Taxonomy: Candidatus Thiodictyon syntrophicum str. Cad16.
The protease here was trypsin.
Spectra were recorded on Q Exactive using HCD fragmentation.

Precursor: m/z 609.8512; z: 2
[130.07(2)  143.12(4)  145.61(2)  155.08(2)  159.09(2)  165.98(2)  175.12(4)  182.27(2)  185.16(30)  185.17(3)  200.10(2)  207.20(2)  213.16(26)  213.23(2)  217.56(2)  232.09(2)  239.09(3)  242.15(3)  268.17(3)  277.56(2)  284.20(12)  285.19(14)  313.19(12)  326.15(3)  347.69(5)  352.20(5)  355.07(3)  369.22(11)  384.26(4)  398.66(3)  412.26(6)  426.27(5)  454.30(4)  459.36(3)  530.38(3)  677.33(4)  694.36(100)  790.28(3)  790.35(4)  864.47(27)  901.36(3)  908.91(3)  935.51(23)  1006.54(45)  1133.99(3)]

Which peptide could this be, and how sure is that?
LVAAGIPNNPPR, probability 0.99

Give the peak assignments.
| m/z | ion |
|---|---|
| 175.12 | y(1) |
| 185.16 | a(2) |
| 200.10 | AAG internal |
| 213.16 | b(2) |
| 242.15 | VAA internal |
| 268.17 | GIP internal |
| 284.20 | b(3) |
| 313.19 | AAGI internal |
| 326.15 | PNN internal |
| 347.69 | y(6)++ |
| 352.20 | y(3)-NH3 |
| 369.22 | y(3) |
| 384.26 | a(5) |
| 412.26 | b(5) |
| 677.33 | y(6)-NH3 |
| 694.36 | y(6) |
| 864.47 | y(8) |
| 935.51 | y(9) |
| 1006.54 | y(10) |

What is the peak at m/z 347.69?
Identity of m/z 347.69: y(6)++ - the last 6 residues (PNNPPR), charge 2+.

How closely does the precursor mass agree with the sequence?
Theory gives m/z 609.8513; the error is then -0.2 ppm.

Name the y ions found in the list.
y1, y3, y6, y8, y9 and y10.

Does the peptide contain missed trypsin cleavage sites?
Count: 0.